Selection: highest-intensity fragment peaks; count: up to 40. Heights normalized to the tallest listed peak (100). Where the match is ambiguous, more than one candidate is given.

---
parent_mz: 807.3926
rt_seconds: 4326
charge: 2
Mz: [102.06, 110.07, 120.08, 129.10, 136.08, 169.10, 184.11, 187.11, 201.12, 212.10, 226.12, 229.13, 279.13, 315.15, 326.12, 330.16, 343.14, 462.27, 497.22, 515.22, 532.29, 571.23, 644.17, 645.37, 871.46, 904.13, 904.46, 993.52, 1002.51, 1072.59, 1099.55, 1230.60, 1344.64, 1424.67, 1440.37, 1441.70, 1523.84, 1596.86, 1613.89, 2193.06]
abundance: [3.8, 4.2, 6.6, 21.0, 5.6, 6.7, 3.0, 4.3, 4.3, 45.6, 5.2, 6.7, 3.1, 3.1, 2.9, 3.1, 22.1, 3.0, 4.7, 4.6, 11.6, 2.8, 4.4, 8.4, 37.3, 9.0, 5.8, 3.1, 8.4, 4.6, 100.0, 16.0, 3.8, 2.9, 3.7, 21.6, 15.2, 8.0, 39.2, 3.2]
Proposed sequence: ATPNMPMPELPRPY
ID confidence: 0.99
Elemental formula: C72H112N18O20S2
Precursor mass error: -2.2 ppm
Intensity explained: 65%
Cleavages seen: 9 of 13
Source protein: MAPK-interacting and spindle-stabilizing protein-like (Mapk1ip1l, Q8BH93)
Location: 118-131
Precursor neutral mass: 1612.771 Da
Stretches of unproven order: A1-T2, P8-E9, P11-R12, P13-Y14
Peak labels:
| m/z | ion |
|---|---|
| 279.13 | y2 +PY |
| 532.29 | y4 +PR |
| 645.37 | y5 +L |
| 871.46 | y7 +PE |
| 1002.51 | y8 +M |
| 1099.55 | y9 +P |
| 1230.60 | y10 +M |
| 1344.64 | y11 +N |
| 1441.70 | y12 +P |
| 515.22 | b5 |
| 1424.67 | y12-NH3 |
| 497.22 | b5-H2O |
| 184.11 | int(PN-CO) |
| 212.10 | int(PN) |
| 343.14 | int(PNM) |
| 571.23 | int(PNMPM) |
| 102.06 | E immonium |
| 136.08 | Y immonium |

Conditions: Sampled organism(s): Mus musculus. Enzyme: none (no digestion step). For these measurements the instrument was Q Exactive.